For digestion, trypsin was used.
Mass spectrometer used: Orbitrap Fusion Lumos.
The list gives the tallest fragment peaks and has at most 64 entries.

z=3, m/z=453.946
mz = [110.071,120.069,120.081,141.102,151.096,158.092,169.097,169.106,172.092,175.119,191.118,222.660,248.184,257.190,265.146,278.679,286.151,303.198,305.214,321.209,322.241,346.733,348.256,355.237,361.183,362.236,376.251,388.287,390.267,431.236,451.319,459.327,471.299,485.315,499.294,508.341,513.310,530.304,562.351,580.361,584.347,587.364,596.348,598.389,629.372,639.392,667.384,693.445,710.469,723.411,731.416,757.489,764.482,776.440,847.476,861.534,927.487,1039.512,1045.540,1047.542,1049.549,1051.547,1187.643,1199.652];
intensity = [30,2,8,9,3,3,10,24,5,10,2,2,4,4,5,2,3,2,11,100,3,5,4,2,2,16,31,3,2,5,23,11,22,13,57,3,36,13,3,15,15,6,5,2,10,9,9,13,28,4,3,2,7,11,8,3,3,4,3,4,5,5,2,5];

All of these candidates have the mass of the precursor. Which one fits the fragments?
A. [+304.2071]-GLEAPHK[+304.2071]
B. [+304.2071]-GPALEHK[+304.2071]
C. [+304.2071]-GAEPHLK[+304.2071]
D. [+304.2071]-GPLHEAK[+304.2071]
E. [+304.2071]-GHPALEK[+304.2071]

[+304.2071]-GHPALEK[+304.2071], option E. b and y ions matched in the spectrum: 2 for A, 2 for B, 2 for C, 2 for D and 9 for E.

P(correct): 0.99
Assignments:
m/z 499.294: b2
m/z 110.071: imm H
m/z 451.319: y1
m/z 471.299: a2
m/z 362.236: b1
m/z 580.361: y2
m/z 693.445: y3
m/z 305.214: cleaved tag
m/z 667.384: b4
m/z 639.392: a4
m/z 764.482: y4
m/z 596.348: b3
m/z 562.351: y2-H2O
m/z 861.534: y5